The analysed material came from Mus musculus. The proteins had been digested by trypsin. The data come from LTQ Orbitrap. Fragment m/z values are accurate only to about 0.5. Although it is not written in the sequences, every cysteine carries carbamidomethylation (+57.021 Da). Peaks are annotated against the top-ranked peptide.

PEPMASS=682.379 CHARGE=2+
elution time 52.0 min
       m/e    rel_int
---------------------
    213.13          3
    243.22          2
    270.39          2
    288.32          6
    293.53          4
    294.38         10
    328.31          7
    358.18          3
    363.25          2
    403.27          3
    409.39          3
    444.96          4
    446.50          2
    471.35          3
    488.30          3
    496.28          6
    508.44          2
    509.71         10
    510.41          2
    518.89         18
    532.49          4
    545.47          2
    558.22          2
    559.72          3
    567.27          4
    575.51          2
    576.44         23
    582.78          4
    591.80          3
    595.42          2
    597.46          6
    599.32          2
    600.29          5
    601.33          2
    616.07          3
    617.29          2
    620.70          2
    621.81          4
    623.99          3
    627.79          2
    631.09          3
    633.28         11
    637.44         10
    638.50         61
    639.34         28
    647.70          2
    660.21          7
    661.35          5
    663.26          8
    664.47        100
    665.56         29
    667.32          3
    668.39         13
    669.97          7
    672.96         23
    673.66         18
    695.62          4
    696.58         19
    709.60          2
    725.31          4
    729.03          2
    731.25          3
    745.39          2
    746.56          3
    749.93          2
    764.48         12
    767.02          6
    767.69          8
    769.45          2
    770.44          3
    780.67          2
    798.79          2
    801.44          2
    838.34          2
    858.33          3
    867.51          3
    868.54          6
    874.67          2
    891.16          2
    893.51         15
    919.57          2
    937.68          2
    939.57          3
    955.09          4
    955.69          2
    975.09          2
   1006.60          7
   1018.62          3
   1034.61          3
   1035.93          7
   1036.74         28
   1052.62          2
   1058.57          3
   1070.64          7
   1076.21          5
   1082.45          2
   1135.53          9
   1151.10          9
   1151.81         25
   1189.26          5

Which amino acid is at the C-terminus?
That is arginine (R).

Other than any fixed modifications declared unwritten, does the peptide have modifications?
Yes. Modification(s): a heavy SILAC label on R13.

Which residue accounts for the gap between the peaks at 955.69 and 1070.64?
Observed difference: 114.95. Matching residue: aspartate (D). Residue mass: 115.03.

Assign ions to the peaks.
294.38 -> y2 +LR(+6), 409.39 -> y3 +D, 508.44 -> y4 +V, 696.58 -> y6 +TS, 868.54 -> y8 +TA, 939.57 -> y9 +A, 1036.74 -> y10 +P, 518.89 -> y10 2+, 1151.81 -> y11 +D, 576.44 -> y11 2+, 633.28 -> y12 2+ +I, 328.31 -> b3 +VID, 597.46 -> b6 +PAT, 668.39 -> b7 +A, 955.69 -> b10 +TSV, 1070.64 -> b11 +D, 1018.62 -> y10-H2O, 937.68 -> b10-H2O, 1052.62 -> b11-H2O, 673.66 -> precursor-H2O 2+

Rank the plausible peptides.
VIDPATATSVDLR(+6) - 99%

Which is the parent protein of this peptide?
T-complex protein 1 subunit delta (Cct4, P80315), residues 194 to 206.

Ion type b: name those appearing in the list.
b3, b6, b7, b10 and b11.